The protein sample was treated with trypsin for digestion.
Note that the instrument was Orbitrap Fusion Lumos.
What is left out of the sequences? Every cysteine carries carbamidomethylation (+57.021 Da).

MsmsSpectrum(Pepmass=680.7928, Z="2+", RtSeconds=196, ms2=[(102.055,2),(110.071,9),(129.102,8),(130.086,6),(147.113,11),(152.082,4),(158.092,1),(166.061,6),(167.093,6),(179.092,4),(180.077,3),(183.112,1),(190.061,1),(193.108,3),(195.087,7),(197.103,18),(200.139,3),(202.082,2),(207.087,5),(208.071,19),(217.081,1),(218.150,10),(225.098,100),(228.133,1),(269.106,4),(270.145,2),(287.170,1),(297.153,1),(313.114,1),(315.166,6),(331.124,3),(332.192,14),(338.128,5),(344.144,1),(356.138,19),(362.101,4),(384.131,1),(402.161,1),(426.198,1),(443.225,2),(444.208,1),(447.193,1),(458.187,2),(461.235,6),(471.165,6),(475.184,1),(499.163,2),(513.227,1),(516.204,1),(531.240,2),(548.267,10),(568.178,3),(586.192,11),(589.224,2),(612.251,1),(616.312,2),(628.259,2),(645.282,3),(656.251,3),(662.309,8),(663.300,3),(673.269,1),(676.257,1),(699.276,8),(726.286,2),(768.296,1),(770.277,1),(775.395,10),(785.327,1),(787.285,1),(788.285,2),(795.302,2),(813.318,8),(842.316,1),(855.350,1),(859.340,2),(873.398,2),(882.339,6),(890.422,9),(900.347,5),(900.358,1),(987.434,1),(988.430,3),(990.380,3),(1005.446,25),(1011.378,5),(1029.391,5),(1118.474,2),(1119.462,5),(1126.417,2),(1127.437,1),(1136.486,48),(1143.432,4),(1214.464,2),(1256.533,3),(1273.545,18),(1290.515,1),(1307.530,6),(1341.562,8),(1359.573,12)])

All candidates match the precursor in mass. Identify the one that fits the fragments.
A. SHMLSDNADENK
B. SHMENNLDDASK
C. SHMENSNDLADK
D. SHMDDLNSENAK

D, SHMDDLNSENAK.

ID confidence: 99%
Peak labels:
- b2, 225.098
- y10, 1136.486
- y9, 1005.446
- b3, 356.138
- y11, 1273.545
- a2, 197.103
- y3, 332.192
- b5, 586.192
- y1, 147.113
- y5, 548.267
- y7, 775.395
- y2, 218.150
- y8, 890.422
- imm(H), 110.071
- b6, 699.276
- y1-H2O, 129.102
- y6, 662.309
- b7, 813.318
- b8-H2O, 882.339
- y3-NH3, 315.166
- b4, 471.165
- y4, 461.235
- y1-NH3, 130.086
- b2-H2O, 207.087
- y10-NH3, 1119.462
- b3-H2O, 338.128
- b9-H2O, 1011.378
- b9, 1029.391
- b8, 900.347
- int MDD, 362.101
- int HM, 269.106
- b10, 1143.432
- y2-H2O, 200.139
- int NSE, 331.124
- y6-NH3, 645.282
- b5-H2O, 568.178
- b7-H2O, 795.302
- int HMDD, 499.163
- b11, 1214.464
- y10-H2O, 1118.474
- y5-NH3, 531.240
- int DDLN, 458.187
- y4-H2O, 443.225
- imm(E), 102.055
- y8-NH3, 873.398
- b10-NH3, 1126.417
- int NS, 202.082
- int HMD, 384.131
- int LN, 228.133
- y4-NH3, 444.208
- y9-H2O, 987.434
- int MDDL, 475.184
- int SE, 217.081
- int SENA, 402.161
- int NSE-H2O, 313.114
- a7, 785.327
- int DDL, 344.144